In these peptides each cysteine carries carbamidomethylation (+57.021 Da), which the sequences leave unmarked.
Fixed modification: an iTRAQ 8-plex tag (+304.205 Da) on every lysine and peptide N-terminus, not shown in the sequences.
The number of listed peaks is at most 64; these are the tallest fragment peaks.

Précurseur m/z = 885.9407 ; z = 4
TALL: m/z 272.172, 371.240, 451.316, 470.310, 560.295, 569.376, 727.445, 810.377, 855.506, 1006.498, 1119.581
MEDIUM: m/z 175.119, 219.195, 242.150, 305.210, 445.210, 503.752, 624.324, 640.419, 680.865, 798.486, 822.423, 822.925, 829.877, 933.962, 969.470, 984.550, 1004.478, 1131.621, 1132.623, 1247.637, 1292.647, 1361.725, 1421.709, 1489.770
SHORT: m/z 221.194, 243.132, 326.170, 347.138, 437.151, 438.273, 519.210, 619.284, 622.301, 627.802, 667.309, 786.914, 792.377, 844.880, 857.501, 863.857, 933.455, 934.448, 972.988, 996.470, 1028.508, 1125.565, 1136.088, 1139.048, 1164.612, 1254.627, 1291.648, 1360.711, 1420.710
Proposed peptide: DDSSTPVLQLETAM[Oxidation]GAAIECFEGASAVVVPR (confidence 0.99)
Modifications: oxidation on M14 | Share of listed intensity explained: 63% | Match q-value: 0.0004 | Protein match: UDP-Glucose-Pyrophosphorylase/Phosphoglucomutase (UGP/PGM, B7GE51) | Species: Phaeodactylum tricornutum | Measured neutral mass: 3539.734 Da | Stretches of unproven order: D1-S3, S4-T5, P6-V7, T12-I18
Marked peaks: {"y1+": 175.119, "y2+": 272.172, "y3+": 371.240, "y4+": 470.310, "y5+": 569.376, "y6+": 640.419, "y7+": 727.445, "y8+": 798.486, "y9+": 855.506, "y10+": 984.550, "y11+": 1131.621, "y12+": 1291.648, "y13+": 1420.710, "b3+": 622.301, "b5+": 810.377, "b7+": 1006.498, "b8+": 1119.581, "b9+": 1247.637, "b10+": 1360.711, "b11+": 1489.770, "y22-NH3++": 1139.048, "b5-H2O+": 792.377, "internal LQ": 242.150, "internal LE": 243.132, "internal AM[Oxidation]GA": 347.138, "internal ECF": 437.151, "internal PVLQ": 438.273, "y11+ M+1": 1132.623, "y12+ M+1": 1292.647, "b10+ M+1": 1361.725, "y13+ M+1": 1421.709}

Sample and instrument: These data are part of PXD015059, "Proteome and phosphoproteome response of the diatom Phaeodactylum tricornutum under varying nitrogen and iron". The sample is from Phaeodactylum tricornutum. The sample: material: cells. The enzyme used for digestion was trypsin. Instrument used: LTQ Orbitrap Velos.